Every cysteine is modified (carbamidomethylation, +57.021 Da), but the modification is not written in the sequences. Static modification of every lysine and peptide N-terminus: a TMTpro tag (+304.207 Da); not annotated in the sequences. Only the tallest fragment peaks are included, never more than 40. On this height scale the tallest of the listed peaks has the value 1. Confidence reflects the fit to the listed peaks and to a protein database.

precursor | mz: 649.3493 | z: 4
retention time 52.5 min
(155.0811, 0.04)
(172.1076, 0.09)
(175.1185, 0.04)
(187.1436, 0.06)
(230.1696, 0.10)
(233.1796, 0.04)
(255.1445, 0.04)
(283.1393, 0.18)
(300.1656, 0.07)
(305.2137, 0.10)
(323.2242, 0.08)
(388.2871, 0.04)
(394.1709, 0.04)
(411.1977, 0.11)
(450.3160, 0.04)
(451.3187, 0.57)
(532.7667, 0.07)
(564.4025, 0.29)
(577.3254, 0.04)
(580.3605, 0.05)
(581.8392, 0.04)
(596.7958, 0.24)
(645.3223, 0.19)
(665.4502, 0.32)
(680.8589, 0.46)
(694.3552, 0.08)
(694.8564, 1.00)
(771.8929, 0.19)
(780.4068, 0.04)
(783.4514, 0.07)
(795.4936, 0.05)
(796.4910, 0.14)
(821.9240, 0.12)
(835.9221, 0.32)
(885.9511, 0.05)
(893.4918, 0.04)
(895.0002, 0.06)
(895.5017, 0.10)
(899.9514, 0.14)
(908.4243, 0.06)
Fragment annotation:
451.3187,y1
564.4025,y2
665.4502,y3
796.4910,y4
577.3254,b3
908.4243,b6
532.7667,b7^2
596.7958,b8^2
645.3223,b9^2
694.8564,b10^2
771.8929,b12^2
835.9221,b13^2
899.9514,b14^2
155.0811,internal-PG
283.1393,internal-PGQ
411.1977,internal-PGQQ
305.2137,cleaved tag
Interpretation: SGQSEDRQPVPGQQMTLK - confident
Formula: C97[13C]14H186N28[15N]4O36S; Calculated mass: 2593.3779 Da; Mass error: -3.8 ppm; Bond coverage: 12 of 17; Source protein: Complement C3 (C3, P01024); Protein positions: 567-584; Protein's organism: Homo sapiens; Measured neutral mass: 2593.368 Da; Residues the ladder does not order: S1-Q3, S4-D6, P11-G12

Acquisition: Material from Homo sapiens was analysed. Digest: trypsin. For these measurements the instrument was Orbitrap Exploris 480 and fragmentation was done by HCD.